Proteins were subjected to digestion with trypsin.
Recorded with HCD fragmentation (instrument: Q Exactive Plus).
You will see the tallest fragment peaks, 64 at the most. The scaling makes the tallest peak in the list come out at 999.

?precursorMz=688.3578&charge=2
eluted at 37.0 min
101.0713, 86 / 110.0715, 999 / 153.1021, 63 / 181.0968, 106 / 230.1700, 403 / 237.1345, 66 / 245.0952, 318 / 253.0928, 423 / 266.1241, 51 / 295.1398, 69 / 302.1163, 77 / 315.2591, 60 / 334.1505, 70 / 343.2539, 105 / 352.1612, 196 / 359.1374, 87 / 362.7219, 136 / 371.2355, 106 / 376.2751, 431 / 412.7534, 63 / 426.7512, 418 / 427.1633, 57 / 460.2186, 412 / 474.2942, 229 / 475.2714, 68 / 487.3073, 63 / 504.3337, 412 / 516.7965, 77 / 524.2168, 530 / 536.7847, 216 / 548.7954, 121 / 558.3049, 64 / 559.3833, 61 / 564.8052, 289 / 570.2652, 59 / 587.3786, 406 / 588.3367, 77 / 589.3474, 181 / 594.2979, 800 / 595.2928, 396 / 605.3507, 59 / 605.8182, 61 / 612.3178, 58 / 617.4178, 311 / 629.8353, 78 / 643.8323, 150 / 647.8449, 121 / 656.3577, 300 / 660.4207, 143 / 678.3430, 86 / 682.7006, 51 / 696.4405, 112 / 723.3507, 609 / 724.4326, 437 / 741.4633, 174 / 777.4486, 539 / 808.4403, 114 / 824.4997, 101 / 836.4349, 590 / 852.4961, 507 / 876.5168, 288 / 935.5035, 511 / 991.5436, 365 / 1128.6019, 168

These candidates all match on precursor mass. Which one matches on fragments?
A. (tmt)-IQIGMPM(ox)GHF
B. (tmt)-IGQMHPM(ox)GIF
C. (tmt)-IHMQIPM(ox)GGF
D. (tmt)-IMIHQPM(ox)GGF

Result: D, (tmt)-IMIHQPM(ox)GGF.

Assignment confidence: 99%
Interpreted peaks: 101.07 imm Q | 110.07 imm H | 230.17 whole tag | 302.12 PM(ox)G internal | 315.26 a(1) | 343.25 b(1) | 359.14 PM(ox)GG internal | 426.75 b(5)++ | 427.16 y(4) | 460.22 y(5)-CH4SO | 474.29 b(2) | 524.22 y(5) | 548.80 b(7)++ | 559.38 a(3) | 587.38 b(3) | 605.82 b(9)++ | 656.36 prec-CH4SO++ | 696.44 a(4) | 724.43 b(4) | 824.50 a(5) | 852.50 b(5)